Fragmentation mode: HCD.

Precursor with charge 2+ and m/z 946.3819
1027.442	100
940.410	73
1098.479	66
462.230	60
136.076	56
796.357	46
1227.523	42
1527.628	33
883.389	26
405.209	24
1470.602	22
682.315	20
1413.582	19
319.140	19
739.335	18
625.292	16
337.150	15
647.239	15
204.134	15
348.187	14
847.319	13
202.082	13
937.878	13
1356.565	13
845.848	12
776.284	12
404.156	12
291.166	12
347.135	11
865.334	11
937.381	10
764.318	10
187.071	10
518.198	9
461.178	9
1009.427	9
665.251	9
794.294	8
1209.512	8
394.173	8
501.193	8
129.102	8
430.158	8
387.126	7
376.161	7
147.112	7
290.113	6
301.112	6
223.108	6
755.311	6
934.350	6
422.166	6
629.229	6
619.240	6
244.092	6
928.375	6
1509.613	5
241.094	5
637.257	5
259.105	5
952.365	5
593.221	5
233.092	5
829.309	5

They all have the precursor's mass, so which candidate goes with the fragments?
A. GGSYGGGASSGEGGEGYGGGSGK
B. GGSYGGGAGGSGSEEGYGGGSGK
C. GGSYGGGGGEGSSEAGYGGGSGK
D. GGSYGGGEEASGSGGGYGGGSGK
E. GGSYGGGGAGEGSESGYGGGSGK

Answer: D
Matched b and y ion counts: 16 for A, 20 for B, 17 for C, 27 for D and 17 for E.

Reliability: probable, 90%
Peaks accounted for: y13 1027.442 | y12 940.410 | y14 1098.479 | y6 462.230 | imm. Y 136.076 | y10 796.357 | y15 1227.523 | y19 1527.628 | y11 883.389 | y5 405.209 | y18 1470.602 | y8 682.315 | y17 1413.582 | y9 739.335 | y7 625.292 | b8-18 647.239 | y2 204.134 | y4 348.187 | b10-18 847.319 | b3 202.082 | prec-17(2+) 937.878 | y16 1356.565 | y20(2+) 845.848 | b9-18 776.284 | b5-18 404.156 | y3 291.166 | b4-18 347.135 | b10 865.334 | prec-18(2+) 937.381 | y19(2+) 764.318 | int. GE 187.071 | b7-18 518.198 | b6-18 461.178 | y13-18 1009.427 | b8 665.251 | b9 794.294 | y15-18 1209.512 | a5 394.173 | y1-18 129.102 | y1 147.112 | int. GGGE 301.112 | y19-18(2+) 755.311 | b11-18 934.350 | b5 422.166 | int. GGE 244.092 | y19-18 1509.613 | a8 637.257 | int. GSGG 259.105 | b11 952.365